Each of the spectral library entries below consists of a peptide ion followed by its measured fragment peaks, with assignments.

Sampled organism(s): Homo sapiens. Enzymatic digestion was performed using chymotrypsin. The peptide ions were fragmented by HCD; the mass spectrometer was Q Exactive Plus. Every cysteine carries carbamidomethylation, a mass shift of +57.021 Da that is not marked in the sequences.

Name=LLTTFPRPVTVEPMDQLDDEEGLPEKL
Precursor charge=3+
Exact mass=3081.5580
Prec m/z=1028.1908
#Product m/z  rel. int.  label
1728.800  7  y15
1500.705  6  y13
1428.695  6  y25^2
1385.677  4  y12
1354.773  43  b12
1326.781  4  a12
1257.619  10  y11
1254.127  8  y22^2
1243.505  4
1225.738  9  b11
1144.534  18  y10
1128.607  9
1126.680  4
1122.560  4
926.516  4
914.479  5  y8
864.901  16  y15^2
785.440  4  y7
779.440  10
700.295  6  internal PMDQLD
656.396  8  y6
599.375  4  y5
558.330  4  b5-18
486.291  100  y4
472.185  12  internal PMDQ
468.280  4  y4-18
411.259  5  b4-18
361.153  5
355.197  25  internal PEK
344.127  11  internal PMD
328.222  5  b3
260.196  31  y2
240.134  5
229.099  4  internal PM
227.175  16  b2
227.102  15  internal EP
201.105  6  internal PM-28
199.180  24  a2
199.108  4  internal EP-28
129.102  18
$$$$
Certainty: confident, 99%

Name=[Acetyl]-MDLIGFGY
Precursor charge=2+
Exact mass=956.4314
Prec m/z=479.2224
#Product m/z  rel. int.  label
572.280  8  b5
515.251  13  b4
497.042  9
480.949  12
469.246  8
462.934  28
460.954  10
425.179  17  y4-18
402.169  53  b3
399.223  11  internal DLIG
374.175  24  a3
331.166  10
289.084  29  b2
266.171  10
262.119  19  internal GFG
253.038  9
239.102  81  y2
236.161  8
229.117  17  internal DL
210.024  8
205.097  30  internal GF
201.123  32  internal DL-28
199.180  11
193.097  38
182.081  86  y1
177.102  28  internal GF-28
174.058  76  b1
165.054  33
154.122  18
151.075  77
146.063  100  a1
136.076  91  imm. Y
133.085  8
133.064  19
120.081  58  imm. F
119.049  7
116.518  8
108.044  21
107.086  12
104.053  55  imm. M
$$$$
Certainty: confident, 99%

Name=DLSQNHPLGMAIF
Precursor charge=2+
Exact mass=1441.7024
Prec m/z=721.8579
#Product m/z  rel. int.  label
1277.631  9  b12
1164.544  100  b11
1147.516  7  b11-17
1146.529  3  b11-18
1136.552  11  a11
1093.507  37  b10
1076.483  5  b10-17
1065.514  6  a10
1051.461  6
1049.518  7
962.466  21  b9
936.432  15
905.441  8  b8
865.394  6
695.309  26  b6
667.313  11  a6
582.775  6  b11^2
573.769  4  b11-18^2
568.780  3
547.257  4  b10^2
538.745  5  b10-17^2
509.259  10
481.737  4  b9^2
470.241  4  internal PLGMA
467.199  3  internal SQNH
279.170  21  y2
260.105  5  internal GMA
229.118  11  b2
201.123  33  a2
189.069  4  internal GM
185.128  10  internal AI
166.086  36  y1
159.091  7
157.133  16  internal AI-28
132.101  3
129.396  5
129.102  5
120.081  39  imm. F
110.071  3  imm. H
104.053  9  imm. M
$$$$
Certainty: confident, 99%

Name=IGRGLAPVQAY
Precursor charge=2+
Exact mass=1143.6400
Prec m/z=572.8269
#Product m/z  rel. int.  label
892.534  50  b9
873.438  15
864.540  17  a9
764.478  100  b8
750.863  14
736.487  36  a8
568.356  68  b6
540.361  13  a6
533.278  12
515.272  35
499.249  26
446.771  25  b9^2
396.222  11  internal APVQ
382.743  15  b8^2
368.746  26
363.166  16  y3-18
333.208  65  b7^2
325.187  38  internal PVQ
319.211  12
276.666  12
255.108  12
253.118  40  y2
229.155  13
216.098  11
215.139  20
210.025  11
201.123  19
200.102  11  internal QA
197.128  20  internal PV
182.081  85  y1
169.134  15  internal PV-28
166.086  31
165.054  22
136.076  48  imm. Y
132.102  15
129.102  72
120.081  54
110.071  21
102.056  16
101.071  44  imm. Q
$$$$
Certainty: confident, 99%

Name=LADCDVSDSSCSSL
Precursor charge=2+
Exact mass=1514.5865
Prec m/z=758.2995
#Product m/z  rel. int.  label
1032.383  16  b10-18
876.332  35  b8
701.325  20
674.287  59  b6
602.292  68
575.208  36  b5
561.195  28
516.701  20
490.158  21  internal DCDV
466.194  25  y4
462.126  28  internal ADCD
391.091  35  internal DCD
375.132  24  internal CDV
359.120  18
359.028  29
341.108  15
335.103  22  internal SSC
317.091  20  internal SSC-18
306.164  17  y3
299.059  44
276.065  26
248.069  37
244.092  15
219.134  100  y2
210.025  46
201.123  20  y2-18
185.128  28  b2
178.053  19
175.071  52
173.128  31
167.055  16
157.134  16  a2
157.061  20
147.076  23
136.076  18
133.043  53  imm. C(cam)
132.102  62  y1
129.102  37
120.081  20
110.071  16
$$$$
Certainty: confident, 99%